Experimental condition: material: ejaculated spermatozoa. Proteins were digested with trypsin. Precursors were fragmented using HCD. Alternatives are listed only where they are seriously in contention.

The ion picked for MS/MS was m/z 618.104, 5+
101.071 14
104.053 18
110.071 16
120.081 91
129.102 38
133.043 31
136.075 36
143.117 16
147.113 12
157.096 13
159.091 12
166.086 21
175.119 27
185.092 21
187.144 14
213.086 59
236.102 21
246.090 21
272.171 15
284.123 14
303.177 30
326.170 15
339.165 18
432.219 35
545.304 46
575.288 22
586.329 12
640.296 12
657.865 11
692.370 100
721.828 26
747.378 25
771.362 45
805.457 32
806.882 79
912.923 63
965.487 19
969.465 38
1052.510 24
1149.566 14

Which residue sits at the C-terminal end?
That is arginine (R).

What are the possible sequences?
KHHSPSPQHQDYVAPDLPSC[Carbamidomethyl]IFLEQR (almost certain)

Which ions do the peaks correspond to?
y1	175.119
y2	303.177
y3	432.219
y4	545.304
y5	692.370
y6	805.457
y7	965.487
y8	1052.510
y9	1149.566
y9^2+	575.288
b11^2+	640.296
b12^2+	721.828
b13^2+	771.362
b14^2+	806.882
b16^2+	912.923
b17^2+	969.465
internal-SP-CO	157.096
internal-SP	185.092
internal-PD	213.086
internal-APD	284.123
internal-PDL	326.170
Imm-Q	101.071
Imm-H	110.071
Imm-F	120.081
Imm-C(cam)	133.043
Imm-Y	136.075

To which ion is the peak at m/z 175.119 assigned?
The peak at m/z 175.119 comes from y1, that is, the last residue (R), charge 1+.

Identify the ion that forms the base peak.
The peak at m/z 692.370 is assigned to y5, which represents the last 5 residues (FLEQR), charge 1+.